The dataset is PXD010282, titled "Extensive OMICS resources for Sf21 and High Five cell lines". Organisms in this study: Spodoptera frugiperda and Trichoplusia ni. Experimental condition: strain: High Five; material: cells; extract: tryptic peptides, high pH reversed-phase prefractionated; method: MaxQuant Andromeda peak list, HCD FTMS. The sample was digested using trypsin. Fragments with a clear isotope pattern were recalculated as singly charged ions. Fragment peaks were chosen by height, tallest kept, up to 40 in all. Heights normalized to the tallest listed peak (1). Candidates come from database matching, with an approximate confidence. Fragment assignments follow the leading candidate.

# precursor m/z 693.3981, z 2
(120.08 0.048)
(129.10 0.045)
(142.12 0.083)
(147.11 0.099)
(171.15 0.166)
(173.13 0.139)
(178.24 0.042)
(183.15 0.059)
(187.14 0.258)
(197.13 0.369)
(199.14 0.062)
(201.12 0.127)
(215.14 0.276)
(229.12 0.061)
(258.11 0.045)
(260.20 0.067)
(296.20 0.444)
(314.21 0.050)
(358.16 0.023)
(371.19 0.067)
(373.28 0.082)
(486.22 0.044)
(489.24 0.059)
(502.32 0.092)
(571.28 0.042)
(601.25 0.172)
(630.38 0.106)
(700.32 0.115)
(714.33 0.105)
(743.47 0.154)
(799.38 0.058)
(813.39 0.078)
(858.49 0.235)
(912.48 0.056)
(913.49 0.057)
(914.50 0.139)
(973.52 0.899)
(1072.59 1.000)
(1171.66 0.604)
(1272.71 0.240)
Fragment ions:
147.11: y1
260.20: y2
373.28: y3
502.32: y4
630.38: y5
743.47: y6
858.49: y7
973.52: y8
1072.59: y9
1171.66: y10
1272.71: y11
215.14: b2
314.21: b3
129.10: y1-H2O
197.13: b2-H2O
296.20: b3-H2O
187.14: a2
171.15: int. VV-CO
173.13: int. TV-CO
199.14: int. VV
201.12: int. TV
229.12: int. DL
258.11: int. QE
371.19: int. LQE
486.22: int. DLQE
Rank 1: ITVVDDLQEIIK (very high)
Mass error: +0.2 ppm
Matched intensity: 83%
Bonds covered: 11 of 11
Source protein: Fanconi-associated nuclease (LOC113503894, A0A7E5WNC1)
Position in protein: 283-294
Protein's organism: Trichoplusia ni
Observed mass: 1384.782 Da
Order not shown by the fragments: none